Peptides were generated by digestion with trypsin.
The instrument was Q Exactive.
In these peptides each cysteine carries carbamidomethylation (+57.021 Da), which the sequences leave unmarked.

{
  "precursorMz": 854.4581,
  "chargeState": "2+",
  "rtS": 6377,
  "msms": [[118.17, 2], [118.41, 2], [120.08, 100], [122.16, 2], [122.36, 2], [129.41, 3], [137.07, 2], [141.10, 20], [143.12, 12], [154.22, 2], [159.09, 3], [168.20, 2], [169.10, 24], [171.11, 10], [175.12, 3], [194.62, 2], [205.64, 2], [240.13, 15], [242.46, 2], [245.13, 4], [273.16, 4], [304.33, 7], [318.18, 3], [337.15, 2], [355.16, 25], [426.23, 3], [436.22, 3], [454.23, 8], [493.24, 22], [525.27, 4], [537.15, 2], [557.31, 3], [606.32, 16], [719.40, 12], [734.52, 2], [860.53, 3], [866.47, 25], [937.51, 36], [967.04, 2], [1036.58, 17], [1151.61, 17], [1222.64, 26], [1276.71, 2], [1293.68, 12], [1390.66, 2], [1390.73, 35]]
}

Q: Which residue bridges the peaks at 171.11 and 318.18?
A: Subtraction gives 147.07, which matches the residue mass of phenylalanine (F) (147.07).

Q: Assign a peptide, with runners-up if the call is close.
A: GLFPAADVAFLLGSSSR (very strong)

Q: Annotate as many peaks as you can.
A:
- 120.08: imm F
- 937.51: y9+
- 1390.73: y14+
- 1222.64: y12+
- 866.47: y8+
- 355.16: internal PAAD
- 169.10: internal PA
- 493.24: y5+
- 141.10: internal PA-CO
- 1151.61: y11+
- 1036.58: y10+
- 606.32: y6+
- 240.13: internal PAA
- 143.12: a2+
- 719.40: y7+
- 1293.68: y13+
- 171.11: b2+
- 454.23: internal PAADV
- 245.13: internal FP
- 525.27: internal PAADVA
- 175.12: y1+
- 318.18: b3+
- 436.22: y4+
- 557.31: b6+

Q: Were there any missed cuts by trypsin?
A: Count: 0.

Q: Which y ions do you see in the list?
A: y1, y4, y5, y6, y7, y8, y9, y10, y11, y12, y13 and y14.

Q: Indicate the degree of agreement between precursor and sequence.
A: Taking 854.4569 as the calculated m/z, the error equals +1.4 ppm.

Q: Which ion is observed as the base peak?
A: m/z 120.08 is imm F: the immonium ion of phenylalanine.